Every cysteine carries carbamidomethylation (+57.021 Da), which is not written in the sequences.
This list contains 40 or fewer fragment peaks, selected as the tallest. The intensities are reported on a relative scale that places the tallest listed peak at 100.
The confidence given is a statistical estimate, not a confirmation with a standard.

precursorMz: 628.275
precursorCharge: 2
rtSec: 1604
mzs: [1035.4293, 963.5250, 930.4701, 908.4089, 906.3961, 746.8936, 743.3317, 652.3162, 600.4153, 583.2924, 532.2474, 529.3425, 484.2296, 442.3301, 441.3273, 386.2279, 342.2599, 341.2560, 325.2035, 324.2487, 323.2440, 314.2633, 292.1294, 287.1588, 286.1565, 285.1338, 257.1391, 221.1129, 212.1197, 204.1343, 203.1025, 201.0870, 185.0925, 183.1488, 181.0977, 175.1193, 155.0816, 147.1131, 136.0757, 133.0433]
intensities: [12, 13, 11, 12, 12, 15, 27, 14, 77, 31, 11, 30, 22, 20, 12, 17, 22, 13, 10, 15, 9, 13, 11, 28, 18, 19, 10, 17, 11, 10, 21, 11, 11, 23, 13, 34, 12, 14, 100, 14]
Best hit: HFAGAVCYETT
Confidence in the match: 99%
Mods: only the fixed ones
Chemical formula: C55H78N14O18S
Calculated mass: 1254.5339 Da
Intensity explained: 36%
Backbone bonds with an ion: 6 of 10
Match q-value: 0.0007
Precursor neutral mass: 1254.535 Da
Peptide ends: one end was not made by the enzyme
Order not fixed by the main ion series: H1-F2, A3-A5
Interpreted peaks: 221.11 y2 | 285.13 b2 | 484.23 b5 | 583.29 b6 | 743.33 b7 | 906.40 b8 | 1035.43 b9 | 203.10 y2-H2O | 257.14 a2 | 133.04 C(cam) immonium | 136.08 Y immonium

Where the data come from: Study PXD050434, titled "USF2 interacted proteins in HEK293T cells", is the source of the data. Taxon: Homo sapiens. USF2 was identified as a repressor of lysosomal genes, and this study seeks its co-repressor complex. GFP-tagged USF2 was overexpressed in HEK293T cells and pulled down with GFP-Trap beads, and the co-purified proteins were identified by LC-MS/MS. Digested with trypsin. Peptides were fragmented with HCD and the spectra were recorded on Orbitrap Exploris 240.